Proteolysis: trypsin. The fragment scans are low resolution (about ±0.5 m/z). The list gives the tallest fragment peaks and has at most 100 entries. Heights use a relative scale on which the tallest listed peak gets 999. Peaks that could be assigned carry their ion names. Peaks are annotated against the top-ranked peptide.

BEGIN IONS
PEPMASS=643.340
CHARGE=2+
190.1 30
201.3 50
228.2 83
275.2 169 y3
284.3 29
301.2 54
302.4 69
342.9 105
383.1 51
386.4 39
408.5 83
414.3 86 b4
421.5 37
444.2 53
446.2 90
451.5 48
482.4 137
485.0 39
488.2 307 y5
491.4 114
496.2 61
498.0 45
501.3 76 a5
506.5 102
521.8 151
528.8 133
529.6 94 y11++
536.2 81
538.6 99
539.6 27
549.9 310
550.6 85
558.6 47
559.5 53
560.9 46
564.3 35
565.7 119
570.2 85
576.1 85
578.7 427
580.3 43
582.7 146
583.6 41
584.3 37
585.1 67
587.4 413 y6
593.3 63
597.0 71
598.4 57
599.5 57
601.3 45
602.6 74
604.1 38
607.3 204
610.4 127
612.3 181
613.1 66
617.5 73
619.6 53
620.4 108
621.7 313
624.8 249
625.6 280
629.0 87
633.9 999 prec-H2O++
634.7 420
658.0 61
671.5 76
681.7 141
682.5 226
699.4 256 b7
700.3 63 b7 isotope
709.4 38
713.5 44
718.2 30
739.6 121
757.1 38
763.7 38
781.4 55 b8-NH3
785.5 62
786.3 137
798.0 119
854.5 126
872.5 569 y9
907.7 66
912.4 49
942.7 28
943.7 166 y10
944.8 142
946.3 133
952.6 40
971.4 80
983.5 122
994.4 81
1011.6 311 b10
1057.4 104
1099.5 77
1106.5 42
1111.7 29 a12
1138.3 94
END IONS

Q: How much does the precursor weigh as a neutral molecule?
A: The expression (m/z − 1.00728) × 2 evaluates to 1284.665 Da.

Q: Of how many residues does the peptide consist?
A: 13 residues in total.

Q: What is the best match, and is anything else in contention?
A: DINADGIVNVGAK
Posterior probability: 0.99

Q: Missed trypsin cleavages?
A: The peptide contains none.

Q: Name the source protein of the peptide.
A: Iron-sulfur cluster biogenesis chaperone, mitochondrial (M408DRAFT_327701, A0A0C3B3W8), residues 512 to 524.

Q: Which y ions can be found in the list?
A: y3, y5, y6, y9, y10 and y11.

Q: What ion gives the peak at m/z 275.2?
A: m/z 275.2 is identified as y3, representing the last 3 residues (GAK), charge 1+.